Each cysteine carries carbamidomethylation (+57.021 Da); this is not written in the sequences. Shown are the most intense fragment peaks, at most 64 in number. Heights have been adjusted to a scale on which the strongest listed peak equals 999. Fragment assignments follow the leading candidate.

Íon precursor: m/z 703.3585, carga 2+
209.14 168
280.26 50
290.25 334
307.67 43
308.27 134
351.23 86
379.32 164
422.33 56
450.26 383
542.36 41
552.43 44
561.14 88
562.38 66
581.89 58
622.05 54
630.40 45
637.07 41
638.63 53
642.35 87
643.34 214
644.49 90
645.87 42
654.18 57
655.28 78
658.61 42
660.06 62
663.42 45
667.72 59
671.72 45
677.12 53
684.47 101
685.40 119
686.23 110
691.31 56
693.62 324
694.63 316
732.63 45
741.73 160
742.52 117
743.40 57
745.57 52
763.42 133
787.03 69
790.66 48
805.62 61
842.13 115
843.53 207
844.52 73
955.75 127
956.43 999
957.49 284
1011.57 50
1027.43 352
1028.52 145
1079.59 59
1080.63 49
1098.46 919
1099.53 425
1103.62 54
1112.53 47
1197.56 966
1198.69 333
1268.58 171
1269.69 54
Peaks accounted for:
ion	m/z
b2	209.14
a3	280.26
b3-H2O	290.25
b3	308.27
a4	351.23
b4	379.32
a5	422.33
b5	450.26
y4	542.36
y5	643.34
y5 iso1	644.49
b8	763.42
y8	956.43
y8 iso1	957.49
b10	1011.57
y9	1027.43
y9 iso1	1028.52
y10	1098.46
y10 iso1	1099.53
b11	1112.53
y11	1197.56
y11 iso1	1198.69
y12	1268.58
y12 iso1	1269.69
Likeliest peptide: HAVAAPTDTFTFK
Estimated confidence: 99%
Other candidates: none found
PTMs: none
Molecular formula: C65H96N16O19
Calculated monoisotopic mass: 1404.7038 Da
Mass error: -0.9 ppm
Matched intensity: 66%
Bond coverage: 9 of 12
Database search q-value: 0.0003
Measured neutral mass: 1404.702 Da
Residues the ladder does not order: P6-D8, F12-K13

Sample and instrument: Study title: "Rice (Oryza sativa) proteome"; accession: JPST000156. The sample comes from Oryza sativa. Conditions of this sample: material: undifferentiated cultured cells; extract: tryptic digest. The peptides come from proteins digested with trypsin. Run on LTQ Orbitrap. MS2 resolution: low (0.5 m/z tolerance).